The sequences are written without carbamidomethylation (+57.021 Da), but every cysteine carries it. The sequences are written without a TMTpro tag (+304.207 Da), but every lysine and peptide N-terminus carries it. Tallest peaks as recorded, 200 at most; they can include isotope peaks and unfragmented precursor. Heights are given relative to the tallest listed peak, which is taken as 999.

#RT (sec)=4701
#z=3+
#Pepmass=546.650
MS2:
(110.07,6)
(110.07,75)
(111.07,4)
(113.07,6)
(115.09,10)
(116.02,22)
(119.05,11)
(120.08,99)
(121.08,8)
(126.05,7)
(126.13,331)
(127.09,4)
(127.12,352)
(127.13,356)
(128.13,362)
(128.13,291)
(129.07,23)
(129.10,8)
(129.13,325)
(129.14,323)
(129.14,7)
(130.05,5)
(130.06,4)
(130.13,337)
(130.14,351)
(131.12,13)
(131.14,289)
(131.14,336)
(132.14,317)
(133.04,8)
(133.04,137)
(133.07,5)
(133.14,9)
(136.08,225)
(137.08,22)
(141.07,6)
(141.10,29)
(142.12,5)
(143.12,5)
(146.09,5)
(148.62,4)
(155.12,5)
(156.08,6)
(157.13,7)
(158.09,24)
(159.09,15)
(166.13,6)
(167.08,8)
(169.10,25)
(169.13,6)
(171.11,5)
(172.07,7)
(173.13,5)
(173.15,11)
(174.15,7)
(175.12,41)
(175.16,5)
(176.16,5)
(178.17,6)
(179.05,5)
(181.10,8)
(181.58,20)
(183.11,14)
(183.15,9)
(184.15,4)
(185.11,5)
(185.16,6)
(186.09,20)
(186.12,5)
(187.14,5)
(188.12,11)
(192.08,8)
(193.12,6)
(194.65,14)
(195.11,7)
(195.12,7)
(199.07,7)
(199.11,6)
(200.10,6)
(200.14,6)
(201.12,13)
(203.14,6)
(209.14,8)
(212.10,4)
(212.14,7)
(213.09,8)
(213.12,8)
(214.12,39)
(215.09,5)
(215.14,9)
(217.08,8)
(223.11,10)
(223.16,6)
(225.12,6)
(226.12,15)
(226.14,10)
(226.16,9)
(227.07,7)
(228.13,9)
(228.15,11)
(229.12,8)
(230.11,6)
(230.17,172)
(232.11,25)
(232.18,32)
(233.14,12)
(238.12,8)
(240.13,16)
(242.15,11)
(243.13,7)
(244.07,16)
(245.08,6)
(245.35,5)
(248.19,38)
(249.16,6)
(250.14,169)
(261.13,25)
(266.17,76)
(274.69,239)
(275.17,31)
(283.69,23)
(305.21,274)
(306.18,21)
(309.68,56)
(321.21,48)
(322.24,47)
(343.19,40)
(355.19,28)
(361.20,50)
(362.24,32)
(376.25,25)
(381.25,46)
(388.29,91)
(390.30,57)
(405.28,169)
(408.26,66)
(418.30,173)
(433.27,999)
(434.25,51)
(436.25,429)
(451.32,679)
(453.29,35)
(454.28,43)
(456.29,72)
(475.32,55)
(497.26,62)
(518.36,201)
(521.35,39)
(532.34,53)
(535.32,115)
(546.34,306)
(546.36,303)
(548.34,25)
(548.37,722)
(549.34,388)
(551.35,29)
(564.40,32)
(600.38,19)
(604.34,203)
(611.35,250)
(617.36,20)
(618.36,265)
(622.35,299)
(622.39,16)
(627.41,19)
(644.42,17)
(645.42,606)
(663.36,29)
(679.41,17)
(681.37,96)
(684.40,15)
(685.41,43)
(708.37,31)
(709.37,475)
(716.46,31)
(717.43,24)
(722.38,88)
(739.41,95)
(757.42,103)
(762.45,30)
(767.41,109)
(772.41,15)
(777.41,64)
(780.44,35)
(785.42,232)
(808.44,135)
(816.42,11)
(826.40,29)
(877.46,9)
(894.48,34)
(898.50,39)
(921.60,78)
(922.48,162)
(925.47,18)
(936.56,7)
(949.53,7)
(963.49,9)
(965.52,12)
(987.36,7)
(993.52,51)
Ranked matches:
1. MLCVNAPPK (confidence 99%)
Mods: only the fixed ones
Calculated monoisotopic mass: 1636.9290 Da
Intensity explained: 54%
Bonds covered: 8 of 8
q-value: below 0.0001
Protein: Protein FAM98A (Fam98a, Q3TJZ6)
Order not shown by the fragments: none
Matched peaks: reporter ion = 126.13, reporter ion = 127.12, reporter ion = 127.13, reporter ion = 128.13, reporter ion = 128.13, reporter ion = 129.13, reporter ion = 129.14, reporter ion = 129.14, reporter ion = 130.13, reporter ion = 130.14, reporter ion = 131.14, reporter ion = 131.14, reporter ion = 132.14, immonium C(cam) = 133.04, reporter ion = 133.14, y1++ = 226.16, y2++ = 274.69, cleaved tag = 305.21, a1 = 408.26, b1 = 436.25, y1 = 451.32, a2 = 521.35, y2 = 548.37, b2 = 549.34, y3-H2O = 627.41, y3 = 645.42, a3 = 681.37, b3 = 709.37, y4 = 716.46, a4 = 780.44, b4 = 808.44, a5 = 894.48, b5 = 922.48, a6 = 965.52, b6 = 993.52

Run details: The sample derives from Mus musculus. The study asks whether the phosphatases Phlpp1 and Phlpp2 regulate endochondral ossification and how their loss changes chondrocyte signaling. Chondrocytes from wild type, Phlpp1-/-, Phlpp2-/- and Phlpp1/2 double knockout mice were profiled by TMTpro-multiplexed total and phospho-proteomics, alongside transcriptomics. Sample details: material: chondrocytes; extract: total protein (unenriched); fraction: 06. Digestion was done with trypsin. Data were collected on Orbitrap Fusion Lumos.